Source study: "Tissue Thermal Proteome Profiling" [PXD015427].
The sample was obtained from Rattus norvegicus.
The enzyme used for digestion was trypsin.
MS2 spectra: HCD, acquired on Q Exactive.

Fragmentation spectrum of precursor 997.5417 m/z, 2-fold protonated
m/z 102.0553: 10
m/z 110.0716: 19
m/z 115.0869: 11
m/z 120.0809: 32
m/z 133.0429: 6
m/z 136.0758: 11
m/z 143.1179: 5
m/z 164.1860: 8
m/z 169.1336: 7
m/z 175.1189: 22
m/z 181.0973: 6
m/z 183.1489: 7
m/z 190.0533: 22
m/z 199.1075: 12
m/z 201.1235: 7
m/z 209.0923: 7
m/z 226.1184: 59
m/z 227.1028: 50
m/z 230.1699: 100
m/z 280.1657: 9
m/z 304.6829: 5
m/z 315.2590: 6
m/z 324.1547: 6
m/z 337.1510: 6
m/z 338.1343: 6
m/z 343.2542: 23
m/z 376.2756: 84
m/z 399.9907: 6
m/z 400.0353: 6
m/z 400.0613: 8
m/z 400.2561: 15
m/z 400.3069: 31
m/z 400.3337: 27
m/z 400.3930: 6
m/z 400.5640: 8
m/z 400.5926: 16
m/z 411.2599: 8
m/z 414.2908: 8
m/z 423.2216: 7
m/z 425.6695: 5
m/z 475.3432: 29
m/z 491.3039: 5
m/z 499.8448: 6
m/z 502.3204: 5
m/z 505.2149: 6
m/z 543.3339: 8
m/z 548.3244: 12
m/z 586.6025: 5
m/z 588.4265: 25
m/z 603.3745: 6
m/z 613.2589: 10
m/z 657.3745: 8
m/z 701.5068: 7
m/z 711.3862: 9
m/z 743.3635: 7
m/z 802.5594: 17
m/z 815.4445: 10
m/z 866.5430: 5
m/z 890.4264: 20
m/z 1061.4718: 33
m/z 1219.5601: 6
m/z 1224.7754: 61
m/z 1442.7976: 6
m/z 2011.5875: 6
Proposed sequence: [+42.0106]-M[+15.9949]EPEPQPEPVTLLVK[+229.1629]
Confidence: confident, 99%
Runners-up: n/a
Elemental formula: C87[13C]4H149N18[15N]O28S
Monoisotopic mass: 1993.0645 Da
Error: +2.2 ppm
Neutral mass: 1993.069 Da
Assigned peaks:
102.0553  Imm-E
190.0533  b1
230.1699  whole tag
324.1547  PEP internal
376.2756  y1
411.2599  PVTL internal
423.2216  PEPV internal
475.3432  y2
499.8448  y7 2+
588.4265  y3
701.5068  y4
802.5594  y5
1224.7754  y9